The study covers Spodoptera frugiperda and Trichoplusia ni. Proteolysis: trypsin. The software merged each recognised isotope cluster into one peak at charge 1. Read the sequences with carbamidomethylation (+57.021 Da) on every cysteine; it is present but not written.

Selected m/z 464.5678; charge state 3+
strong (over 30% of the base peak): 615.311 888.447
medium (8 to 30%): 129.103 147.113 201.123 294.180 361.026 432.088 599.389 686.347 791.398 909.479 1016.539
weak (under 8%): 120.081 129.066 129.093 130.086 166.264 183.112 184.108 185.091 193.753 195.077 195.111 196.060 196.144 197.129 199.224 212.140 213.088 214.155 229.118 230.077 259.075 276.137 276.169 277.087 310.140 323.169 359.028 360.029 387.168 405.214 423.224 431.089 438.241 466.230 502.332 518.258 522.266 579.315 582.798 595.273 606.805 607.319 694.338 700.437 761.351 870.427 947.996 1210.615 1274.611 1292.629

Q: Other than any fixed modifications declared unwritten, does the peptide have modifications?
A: Yes. To report: oxidation on M3.

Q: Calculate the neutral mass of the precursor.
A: 1390.682 Da; that is (m/z − 1.00728) times 3.

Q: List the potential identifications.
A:
#1 VEM[Oxidation]KPPDGVEFK	very strong, 99%

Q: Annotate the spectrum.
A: 888.447 (y8+); 129.103 (y1-H2O+); 791.398 (y7+); 294.180 (y2+); 201.123 (a2+); 1016.539 (y9+); 147.113 (y1+); 579.315 (y5+); 229.118 (b2+); 1274.611 (y11-H2O+); 694.338 (y6+); 870.427 (y8-H2O+); 276.137 (internal-M[Oxidation]K); 120.081 (immonium F); 130.086 (y1-NH3+); 595.273 (internal-PPDGVE); 213.088 (internal-PD); 405.214 (y3-H2O+); 276.169 (y2-H2O+); 1292.629 (y11+); 310.140 (internal-PPD); 277.087 (internal-EM[Oxidation]); 259.075 (internal-EM[Oxidation]-H2O); 423.224 (y3+); 185.091 (internal-PD-CO); 466.230 (internal-PPDGV); 195.111 (internal-PP)

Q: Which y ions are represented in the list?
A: y1, y2, y3, y5, y6, y7, y8, y9 and y11.

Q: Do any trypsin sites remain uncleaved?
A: Zero.

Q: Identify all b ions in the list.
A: b2.